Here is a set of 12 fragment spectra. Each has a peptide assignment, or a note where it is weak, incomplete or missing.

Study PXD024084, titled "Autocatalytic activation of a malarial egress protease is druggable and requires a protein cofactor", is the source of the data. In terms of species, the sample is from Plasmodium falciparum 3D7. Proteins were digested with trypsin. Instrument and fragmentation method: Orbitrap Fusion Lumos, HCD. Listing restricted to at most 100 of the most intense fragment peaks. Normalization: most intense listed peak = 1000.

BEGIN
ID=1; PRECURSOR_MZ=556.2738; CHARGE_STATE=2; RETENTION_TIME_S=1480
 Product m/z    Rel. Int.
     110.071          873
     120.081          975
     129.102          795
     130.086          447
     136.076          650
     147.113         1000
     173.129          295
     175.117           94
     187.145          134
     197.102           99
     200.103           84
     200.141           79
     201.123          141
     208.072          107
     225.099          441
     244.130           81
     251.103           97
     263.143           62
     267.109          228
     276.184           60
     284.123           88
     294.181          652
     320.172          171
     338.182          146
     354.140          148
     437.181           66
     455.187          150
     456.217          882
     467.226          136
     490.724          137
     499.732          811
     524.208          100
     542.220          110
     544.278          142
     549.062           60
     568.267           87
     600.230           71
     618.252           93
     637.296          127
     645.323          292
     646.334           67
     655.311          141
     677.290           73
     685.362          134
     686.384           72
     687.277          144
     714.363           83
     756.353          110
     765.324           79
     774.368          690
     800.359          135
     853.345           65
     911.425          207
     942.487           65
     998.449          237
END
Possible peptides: {"ISHETSYFK": "99%"}
Elemental formula: C51H74N12O16; Calculated mass: 1110.5346 Da; Error: -1.4 ppm; Share of listed intensity explained: 85%; Precursor neutral mass: 1110.533 Da; Residues the ladder does not order: none
Fragment ions:
- Imm-H, 110.071
- Imm-F, 120.081
- y1-H2O, 129.102
- y1-NH3, 130.086
- Imm-Y, 136.076
- y1, 147.113
- a2, 173.129
- int. SH-CO, 197.102
- b2, 201.123
- int. SH, 225.099
- int. SY, 251.103
- int. HE, 267.109
- y2, 294.181
- b3-H2O, 320.172
- b3, 338.182
- int. SHE, 354.140
- int. SHET, 455.187
- y7++, 456.217
- b4, 467.226
- y8-H2O++, 490.724
- y8++, 499.732
- y4, 544.278
- b5, 568.267
- b6-H2O, 637.296
- y5, 645.323
- b6, 655.311
- y6-H2O, 756.353
- y6, 774.368
- b7-H2O, 800.359
- y7, 911.425
- y8, 998.449

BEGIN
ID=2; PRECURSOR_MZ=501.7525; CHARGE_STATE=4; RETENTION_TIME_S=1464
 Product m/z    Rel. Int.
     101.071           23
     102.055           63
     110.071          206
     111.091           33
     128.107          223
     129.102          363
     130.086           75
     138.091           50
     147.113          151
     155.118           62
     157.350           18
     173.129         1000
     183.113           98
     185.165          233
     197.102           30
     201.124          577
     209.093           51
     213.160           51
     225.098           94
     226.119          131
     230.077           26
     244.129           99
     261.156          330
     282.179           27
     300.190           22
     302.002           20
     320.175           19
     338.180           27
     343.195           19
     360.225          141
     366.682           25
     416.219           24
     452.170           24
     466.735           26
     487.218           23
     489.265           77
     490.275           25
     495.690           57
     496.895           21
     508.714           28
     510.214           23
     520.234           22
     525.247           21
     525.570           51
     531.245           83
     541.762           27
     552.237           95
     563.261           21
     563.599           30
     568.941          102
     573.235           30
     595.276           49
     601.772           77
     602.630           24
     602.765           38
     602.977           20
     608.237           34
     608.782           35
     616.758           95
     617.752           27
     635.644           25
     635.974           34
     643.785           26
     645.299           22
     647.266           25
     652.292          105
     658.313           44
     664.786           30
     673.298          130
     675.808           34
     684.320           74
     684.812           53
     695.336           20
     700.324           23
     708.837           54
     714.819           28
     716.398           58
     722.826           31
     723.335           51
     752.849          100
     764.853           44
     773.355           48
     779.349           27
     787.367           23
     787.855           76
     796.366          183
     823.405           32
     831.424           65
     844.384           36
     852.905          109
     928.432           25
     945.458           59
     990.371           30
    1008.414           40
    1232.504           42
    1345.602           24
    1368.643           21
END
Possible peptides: no peptide assigned
Precursor neutral mass: 2002.981 Da

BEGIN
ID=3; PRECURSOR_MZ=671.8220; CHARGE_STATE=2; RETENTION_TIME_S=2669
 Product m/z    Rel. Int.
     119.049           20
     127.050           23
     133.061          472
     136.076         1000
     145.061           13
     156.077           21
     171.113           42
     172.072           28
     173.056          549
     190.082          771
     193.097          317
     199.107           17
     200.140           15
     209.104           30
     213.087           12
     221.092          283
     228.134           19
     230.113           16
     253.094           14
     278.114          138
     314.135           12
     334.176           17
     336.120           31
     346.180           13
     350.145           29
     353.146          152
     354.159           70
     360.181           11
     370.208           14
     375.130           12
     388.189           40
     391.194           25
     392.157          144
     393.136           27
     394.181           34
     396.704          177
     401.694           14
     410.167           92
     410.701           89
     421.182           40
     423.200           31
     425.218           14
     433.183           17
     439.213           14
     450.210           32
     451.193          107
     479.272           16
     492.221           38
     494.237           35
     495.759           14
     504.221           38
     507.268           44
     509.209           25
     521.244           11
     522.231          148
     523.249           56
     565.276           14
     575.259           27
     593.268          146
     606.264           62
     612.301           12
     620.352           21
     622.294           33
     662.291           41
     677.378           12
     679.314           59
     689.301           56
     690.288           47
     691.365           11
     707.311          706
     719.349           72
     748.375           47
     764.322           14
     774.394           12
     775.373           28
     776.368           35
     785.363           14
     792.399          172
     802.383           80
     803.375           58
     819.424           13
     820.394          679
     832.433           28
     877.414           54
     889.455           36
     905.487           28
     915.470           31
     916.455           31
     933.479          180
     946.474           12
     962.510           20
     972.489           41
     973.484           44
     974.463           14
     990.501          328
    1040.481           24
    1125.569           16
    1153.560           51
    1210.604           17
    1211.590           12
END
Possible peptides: {"TPDHAANIIGYGN": "99%"}
Elemental formula: C58H87N17O20; Calculated mass: 1341.6313 Da; Error: -1.4 ppm; Share of listed intensity explained: 88%; Precursor neutral mass: 1341.629 Da; Residues the ladder does not order: T1-P2
Fragment ions:
- y1, 133.061
- Imm-Y, 136.076
- a2, 171.113
- y2-H2O, 172.072
- y2-NH3, 173.056
- y2, 190.082
- int. GY-CO, 193.097
- b2, 199.107
- int. NI-CO, 200.140
- int. HA, 209.104
- int. PD, 213.087
- int. GY, 221.092
- int. NI, 228.134
- int. DH, 253.094
- int. GYG, 278.114
- b3, 314.135
- int. IGY, 334.176
- y3-NH3, 336.120
- int. PDH, 350.145
- y3, 353.146
- b7++, 354.159
- int. AANI, 370.208
- y4-H2O, 392.157
- y4-NH3, 393.136
- int. HAAN, 394.181
- b8-H2O++, 401.694
- y4, 410.167
- b8++, 410.701
- int. PDHA, 421.182
- a4, 423.200
- b4-H2O, 433.183
- b4, 451.193
- int. PDHAA, 492.221
- a5, 494.237
- b10++, 495.759
- b5-H2O, 504.221
- b5, 522.231
- y5, 523.249
- a6, 565.276
- b6-H2O, 575.259
- b6, 593.268
- int. PDHAAN, 606.264
- a7, 679.314
- b7-H2O, 689.301
- b7-NH3, 690.288
- b7, 707.311
- a8, 792.399
- b8-H2O, 802.383
- b8-NH3, 803.375
- b8, 820.394
- a9, 905.487
- b9-H2O, 915.470
- b9-NH3, 916.455
- b9, 933.479
- a10, 962.510
- b10-H2O, 972.489
- b10-H2O isotope, 973.484
- b10, 990.501
- a11, 1125.569
- b11, 1153.560

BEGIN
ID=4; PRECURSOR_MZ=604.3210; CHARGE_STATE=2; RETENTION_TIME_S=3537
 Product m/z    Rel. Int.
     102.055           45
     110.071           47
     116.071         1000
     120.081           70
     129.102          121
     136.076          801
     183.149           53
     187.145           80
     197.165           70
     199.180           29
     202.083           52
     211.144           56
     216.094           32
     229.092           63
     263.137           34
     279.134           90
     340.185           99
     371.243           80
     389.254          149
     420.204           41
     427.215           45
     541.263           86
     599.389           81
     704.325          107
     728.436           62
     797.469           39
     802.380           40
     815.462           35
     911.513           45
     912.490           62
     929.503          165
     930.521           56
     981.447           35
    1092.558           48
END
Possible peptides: {"KFLPLESNYP": "99%"}
Elemental formula: C58H86N12O16; Calculated mass: 1206.6285 Da; Error: -0.9 ppm; Share of listed intensity explained: 83%; Precursor neutral mass: 1206.627 Da; Residues the ladder does not order: K1-L3, P4-L5
Fragment ions:
- Imm-E, 102.055
- y1, 116.071
- Imm-F, 120.081
- Imm-Y, 136.076
- int. LP-CO, 183.149
- int. SN, 202.083
- int. LP, 211.144
- y2, 279.134
- int. PLE, 340.185
- b3-H2O, 371.243
- b3, 389.254
- int. PLES, 427.215
- int. PLESN, 541.263
- b5, 599.389
- y6-H2O, 704.325
- b6, 728.436
- b7-H2O, 797.469
- b7, 815.462
- b8-H2O, 911.513
- b8-NH3, 912.490
- b8, 929.503
- b9, 1092.558

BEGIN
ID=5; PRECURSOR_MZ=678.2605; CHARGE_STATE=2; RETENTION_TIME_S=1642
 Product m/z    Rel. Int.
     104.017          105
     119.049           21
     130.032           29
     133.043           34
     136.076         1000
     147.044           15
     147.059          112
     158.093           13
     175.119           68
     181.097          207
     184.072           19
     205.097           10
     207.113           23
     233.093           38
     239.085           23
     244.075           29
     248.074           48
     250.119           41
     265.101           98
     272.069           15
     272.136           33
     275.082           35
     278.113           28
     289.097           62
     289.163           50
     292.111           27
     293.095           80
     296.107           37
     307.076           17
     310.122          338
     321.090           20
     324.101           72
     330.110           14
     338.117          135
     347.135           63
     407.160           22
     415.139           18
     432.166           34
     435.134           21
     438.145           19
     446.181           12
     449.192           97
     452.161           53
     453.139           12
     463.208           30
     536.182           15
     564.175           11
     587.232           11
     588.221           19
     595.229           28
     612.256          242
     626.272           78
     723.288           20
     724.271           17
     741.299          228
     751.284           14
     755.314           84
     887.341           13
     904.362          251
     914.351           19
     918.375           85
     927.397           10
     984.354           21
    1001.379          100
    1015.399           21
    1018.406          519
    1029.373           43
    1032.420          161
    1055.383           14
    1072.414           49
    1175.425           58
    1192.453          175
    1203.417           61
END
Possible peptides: {"YC[Propionamide]NYEYC[Carbamidomethyl]NR": "90%"}
Elemental formula: C57H78N16O19S2; Calculated mass: 1354.5071 Da; Error: -0.4 ppm; Share of listed intensity explained: 68%; Precursor neutral mass: 1354.506 Da; Residues the ladder does not order: none
Fragment ions:
- Imm-C(cam), 133.043
- Imm-Y, 136.076
- y1-NH3, 158.093
- y1, 175.119
- int. NY-CO, 250.119
- y2-NH3, 272.136
- int. C[Carbamidomethyl]N, 275.082
- int. NY, 278.113
- int. C[Propionamide]N, 289.097
- y2, 289.163
- int. YC[Carbamidomethyl]-CO, 296.107
- a2, 310.122
- int. YC[Carbamidomethyl], 324.101
- b2, 338.117
- int. NYE, 407.160
- y3-NH3, 432.166
- b3-NH3, 435.134
- int. YC[Carbamidomethyl]N, 438.145
- y3, 449.192
- b3, 452.161
- y8-NH3++, 588.221
- y4-NH3, 595.229
- y4, 612.256
- y5-H2O, 723.288
- y5-NH3, 724.271
- y5, 741.299
- y6-NH3, 887.341
- y6, 904.362
- y7-NH3, 1001.379
- y7, 1018.406
- y8-NH3, 1175.425
- y8, 1192.453

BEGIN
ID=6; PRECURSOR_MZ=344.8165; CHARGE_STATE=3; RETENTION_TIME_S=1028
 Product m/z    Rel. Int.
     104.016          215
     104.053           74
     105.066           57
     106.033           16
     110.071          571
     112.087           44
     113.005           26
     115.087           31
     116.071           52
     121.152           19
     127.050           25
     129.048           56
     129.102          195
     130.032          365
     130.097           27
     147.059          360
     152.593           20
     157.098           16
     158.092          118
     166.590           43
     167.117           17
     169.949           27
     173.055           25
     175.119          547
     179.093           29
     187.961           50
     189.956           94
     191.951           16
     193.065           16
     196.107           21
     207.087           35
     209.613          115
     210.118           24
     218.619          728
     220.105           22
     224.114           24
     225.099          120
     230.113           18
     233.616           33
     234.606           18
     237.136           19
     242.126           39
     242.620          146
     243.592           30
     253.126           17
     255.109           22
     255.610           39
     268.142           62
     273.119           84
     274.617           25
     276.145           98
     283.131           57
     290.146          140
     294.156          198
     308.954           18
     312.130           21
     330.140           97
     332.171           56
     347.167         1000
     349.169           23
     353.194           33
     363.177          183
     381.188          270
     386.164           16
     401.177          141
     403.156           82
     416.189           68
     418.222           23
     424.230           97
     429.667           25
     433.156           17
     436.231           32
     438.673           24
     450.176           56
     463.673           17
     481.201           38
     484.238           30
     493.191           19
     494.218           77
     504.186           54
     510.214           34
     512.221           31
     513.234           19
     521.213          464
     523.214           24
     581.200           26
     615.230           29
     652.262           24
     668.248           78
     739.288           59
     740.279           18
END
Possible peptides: {"GVHSMC[Propionamide]GDR": "75%", "anything else": "25%"}
Precursor neutral mass: 1031.428 Da
Fragment ions:
- Imm-M, 104.053
- Imm-H, 110.071
- Imm-R-NH3, 112.087
- a2, 129.102
- b2, 157.098
- y1-NH3, 158.092
- int. GD, 173.055
- y1, 175.119
- int. HS-H2O, 207.087
- int. HS, 225.099
- int. VH, 237.136
- y2-NH3, 273.119
- b3-H2O, 276.145
- y2, 290.146
- b3, 294.156
- y3-NH3, 330.140
- y3, 347.167
- a4, 353.194
- b4-H2O, 363.177
- b4, 381.188
- b8++, 429.667
- y7++, 438.673
- b5-H2O, 494.218
- y4-NH3, 504.186
- y4, 521.213
- y6, 739.288

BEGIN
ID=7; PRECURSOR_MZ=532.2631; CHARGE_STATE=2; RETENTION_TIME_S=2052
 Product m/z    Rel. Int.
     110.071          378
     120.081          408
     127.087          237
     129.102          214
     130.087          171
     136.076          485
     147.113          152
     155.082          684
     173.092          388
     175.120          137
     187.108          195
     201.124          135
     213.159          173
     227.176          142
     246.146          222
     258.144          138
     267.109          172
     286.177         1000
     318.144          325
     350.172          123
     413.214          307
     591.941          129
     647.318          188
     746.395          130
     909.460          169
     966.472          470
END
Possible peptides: {"PGYVSFHEK": "99%"}
Elemental formula: C50H70N12O14; Calculated mass: 1062.5134 Da; Error: -1.7 ppm; Share of listed intensity explained: 68%; Precursor neutral mass: 1062.512 Da; Residues the ladder does not order: S5-F6, H7-E8
Fragment ions:
- Imm-H, 110.071
- Imm-F, 120.081
- a2, 127.087
- y1-H2O, 129.102
- y1-NH3, 130.087
- Imm-Y, 136.076
- y1, 147.113
- b2, 155.082
- int. VS, 187.108
- y2-H2O, 258.144
- int. HE, 267.109
- b3, 318.144
- int. YVS, 350.172
- y3, 413.214
- y5, 647.318
- y6, 746.395
- y7, 909.460
- y8, 966.472

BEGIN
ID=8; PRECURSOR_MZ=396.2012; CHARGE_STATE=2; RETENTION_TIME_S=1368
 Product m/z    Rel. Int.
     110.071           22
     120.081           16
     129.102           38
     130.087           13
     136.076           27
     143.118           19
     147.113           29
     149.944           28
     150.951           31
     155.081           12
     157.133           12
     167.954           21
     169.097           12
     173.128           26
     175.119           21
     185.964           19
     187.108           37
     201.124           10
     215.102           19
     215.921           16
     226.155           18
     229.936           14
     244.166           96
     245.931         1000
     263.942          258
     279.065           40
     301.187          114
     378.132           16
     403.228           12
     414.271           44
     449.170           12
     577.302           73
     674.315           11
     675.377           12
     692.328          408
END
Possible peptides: {"VDM[Dioxidation]LGPK": "90%"}
Elemental formula: C33H58N8O12S; Calculated mass: 790.3895 Da; Error: -2.1 ppm; Share of listed intensity explained: 36%; Precursor neutral mass: 790.388 Da; Residues the ladder does not order: none
Fragment ions:
- y1-H2O, 129.102
- y1-NH3, 130.087
- y1, 147.113
- a2, 187.108
- b2, 215.102
- y2-H2O, 226.155
- y2, 244.166
- y3, 301.187
- b3, 378.132
- y4, 414.271
- int. DM[Dioxidation]LG, 449.170
- y5, 577.302
- y6-H2O, 674.315
- y6, 692.328

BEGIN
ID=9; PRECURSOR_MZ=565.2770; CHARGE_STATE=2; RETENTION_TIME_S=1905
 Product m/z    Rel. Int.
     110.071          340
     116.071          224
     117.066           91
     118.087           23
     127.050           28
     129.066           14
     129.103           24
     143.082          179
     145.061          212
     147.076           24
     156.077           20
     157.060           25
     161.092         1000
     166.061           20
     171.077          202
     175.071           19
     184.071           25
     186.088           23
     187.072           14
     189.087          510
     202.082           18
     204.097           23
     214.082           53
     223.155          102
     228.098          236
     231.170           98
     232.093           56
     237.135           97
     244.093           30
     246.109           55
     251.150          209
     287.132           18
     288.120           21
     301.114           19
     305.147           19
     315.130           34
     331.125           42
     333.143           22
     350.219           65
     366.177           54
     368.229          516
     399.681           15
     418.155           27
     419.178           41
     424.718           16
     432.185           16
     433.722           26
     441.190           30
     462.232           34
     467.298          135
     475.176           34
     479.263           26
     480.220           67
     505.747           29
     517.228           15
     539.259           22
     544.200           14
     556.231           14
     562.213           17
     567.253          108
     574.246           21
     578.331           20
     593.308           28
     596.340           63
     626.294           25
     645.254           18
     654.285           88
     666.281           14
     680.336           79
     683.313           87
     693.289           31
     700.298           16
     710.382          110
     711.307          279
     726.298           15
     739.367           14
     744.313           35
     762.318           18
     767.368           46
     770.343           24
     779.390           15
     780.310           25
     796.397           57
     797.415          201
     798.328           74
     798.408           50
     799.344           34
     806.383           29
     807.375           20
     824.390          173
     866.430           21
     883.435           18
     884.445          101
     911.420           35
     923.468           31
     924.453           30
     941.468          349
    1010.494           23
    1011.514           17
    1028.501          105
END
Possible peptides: {"TSGSSNEVHIV": "99%"}
Elemental formula: C46H76N14O19; Calculated mass: 1128.5411 Da; Error: -1.5 ppm; Share of listed intensity explained: 71%; Precursor neutral mass: 1128.539 Da; Residues the ladder does not order: none
Fragment ions:
- Imm-H, 110.071
- int. SG-CO, 117.066
- y1, 118.087
- int. SG-H2O, 127.050
- int. SG, 145.061
- int. SS-CO, 147.076
- int. SS-H2O, 157.060
- a2, 161.092
- b2-H2O, 171.077
- int. SS, 175.071
- int. SN-H2O, 184.071
- b2, 189.087
- int. SN, 202.082
- int. SGS-H2O, 214.082
- int. HI-CO, 223.155
- b3-H2O, 228.098
- y2, 231.170
- int. SGS, 232.093
- int. VH, 237.135
- int. NE, 244.093
- b3, 246.109
- int. HI, 251.150
- a4, 305.147
- b4-H2O, 315.130
- int. SNE, 331.125
- b4, 333.143
- y3-H2O, 350.219
- int. EVH, 366.177
- y3, 368.229
- int. SSNE, 418.155
- y8-H2O++, 433.722
- b9-H2O++, 441.190
- y9-H2O++, 462.232
- y4, 467.298
- int. EVHI, 479.263
- int. NEVH, 480.220
- y10-H2O++, 505.747
- y5-H2O, 578.331
- y5, 596.340
- b7-H2O, 645.254
- y6, 710.382
- b8-H2O, 744.313
- y7, 797.415
- y8-H2O, 866.430
- y8, 884.445
- y9, 941.468
- y10-H2O, 1010.494
- y10, 1028.501

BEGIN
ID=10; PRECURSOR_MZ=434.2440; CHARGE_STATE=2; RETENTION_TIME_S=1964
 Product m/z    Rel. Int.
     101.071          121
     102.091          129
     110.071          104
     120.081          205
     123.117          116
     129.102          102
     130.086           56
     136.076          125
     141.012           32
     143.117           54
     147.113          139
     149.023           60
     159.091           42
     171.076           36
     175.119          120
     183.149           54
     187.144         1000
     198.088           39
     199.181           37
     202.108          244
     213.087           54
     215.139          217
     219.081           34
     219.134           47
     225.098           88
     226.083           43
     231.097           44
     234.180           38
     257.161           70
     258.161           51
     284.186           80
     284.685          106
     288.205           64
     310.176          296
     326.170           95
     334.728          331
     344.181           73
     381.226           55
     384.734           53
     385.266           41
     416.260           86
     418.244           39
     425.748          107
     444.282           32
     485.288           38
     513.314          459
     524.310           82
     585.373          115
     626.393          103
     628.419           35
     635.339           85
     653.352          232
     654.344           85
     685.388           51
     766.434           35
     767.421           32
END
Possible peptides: {"TIETIYK": "98%"}
Elemental formula: C40H66N8O13; Calculated mass: 866.4749 Da; Error: -1.7 ppm; Share of listed intensity explained: 40%; Precursor neutral mass: 866.473 Da; Residues the ladder does not order: T4-I5
Fragment ions:
- y1-H2O, 129.102
- y1-NH3, 130.086
- Imm-Y, 136.076
- y1, 147.113
- a2, 187.144
- b2, 215.139
- y2, 310.176
- b3-H2O, 326.170
- b3, 344.181
- y4, 524.310
- y5-H2O, 635.339
- y5, 653.352
- y6, 766.434

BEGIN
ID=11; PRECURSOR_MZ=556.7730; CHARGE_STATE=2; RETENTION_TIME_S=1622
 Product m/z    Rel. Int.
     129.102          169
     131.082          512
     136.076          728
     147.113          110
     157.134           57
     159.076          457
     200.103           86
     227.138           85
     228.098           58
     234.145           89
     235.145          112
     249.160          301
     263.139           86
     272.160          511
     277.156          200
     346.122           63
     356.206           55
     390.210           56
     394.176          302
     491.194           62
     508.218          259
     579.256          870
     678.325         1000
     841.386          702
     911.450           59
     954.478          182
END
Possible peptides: {"SALYVANC[Carbamidomethyl]SK": "99%"}
Elemental formula: C47H77N13O16S; Calculated mass: 1111.5332 Da; Error: -1.6 ppm; Share of listed intensity explained: 93%; Precursor neutral mass: 1111.531 Da; Residues the ladder does not order: S1-A2
Fragment ions:
- y1-H2O, 129.102
- a2, 131.082
- Imm-Y, 136.076
- y1, 147.113
- b2, 159.076
- y2, 234.145
- int. YV-CO, 235.145
- int. LY-CO, 249.160
- int. YV, 263.139
- b3, 272.160
- int. LY, 277.156
- y3, 394.176
- y4-NH3, 491.194
- y4, 508.218
- y5, 579.256
- y6, 678.325
- y7, 841.386
- y8, 954.478

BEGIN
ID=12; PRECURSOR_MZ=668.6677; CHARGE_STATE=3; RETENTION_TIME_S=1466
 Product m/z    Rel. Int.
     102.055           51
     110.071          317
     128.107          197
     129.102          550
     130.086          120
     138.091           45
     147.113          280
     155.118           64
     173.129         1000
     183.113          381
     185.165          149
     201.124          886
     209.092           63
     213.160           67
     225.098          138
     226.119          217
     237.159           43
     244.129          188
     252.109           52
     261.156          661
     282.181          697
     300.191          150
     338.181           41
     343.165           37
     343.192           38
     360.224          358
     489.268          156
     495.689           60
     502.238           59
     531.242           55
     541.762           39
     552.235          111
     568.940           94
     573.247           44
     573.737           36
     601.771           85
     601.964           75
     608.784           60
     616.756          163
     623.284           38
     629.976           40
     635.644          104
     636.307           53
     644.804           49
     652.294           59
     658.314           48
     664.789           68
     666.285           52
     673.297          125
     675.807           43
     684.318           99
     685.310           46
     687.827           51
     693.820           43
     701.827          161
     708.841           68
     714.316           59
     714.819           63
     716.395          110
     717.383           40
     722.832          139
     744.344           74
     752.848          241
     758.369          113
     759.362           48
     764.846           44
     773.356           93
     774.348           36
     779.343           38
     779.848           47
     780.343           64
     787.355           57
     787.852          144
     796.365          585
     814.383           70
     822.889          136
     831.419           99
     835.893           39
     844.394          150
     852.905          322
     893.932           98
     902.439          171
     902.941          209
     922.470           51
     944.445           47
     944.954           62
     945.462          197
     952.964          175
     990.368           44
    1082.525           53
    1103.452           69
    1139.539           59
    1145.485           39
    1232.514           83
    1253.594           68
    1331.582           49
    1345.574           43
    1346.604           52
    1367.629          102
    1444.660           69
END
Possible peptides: unknown
Precursor neutral mass: 2002.981 Da